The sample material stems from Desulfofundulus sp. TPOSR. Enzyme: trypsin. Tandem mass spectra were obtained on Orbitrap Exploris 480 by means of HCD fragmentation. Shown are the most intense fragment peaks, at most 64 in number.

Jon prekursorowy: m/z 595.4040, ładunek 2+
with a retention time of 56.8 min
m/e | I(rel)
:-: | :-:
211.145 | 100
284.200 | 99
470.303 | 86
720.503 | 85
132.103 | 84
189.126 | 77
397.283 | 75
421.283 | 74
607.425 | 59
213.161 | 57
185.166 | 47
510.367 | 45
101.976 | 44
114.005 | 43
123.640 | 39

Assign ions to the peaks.
y1 +L	132.103
y2 +G	189.126
y5 +PIA	470.303
b2 +VL	213.161
b3 +A	284.200
b4 +L	397.283
b5 +L	510.367
b6 +P	607.425
b7 +L	720.503
a2	185.166
int(LP)	211.145
int(LPLP)	421.283

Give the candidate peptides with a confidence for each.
{"VLALLPLPIAGL": 0.99}

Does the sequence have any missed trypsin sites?
There are none.

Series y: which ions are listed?
y1, y2 and y5.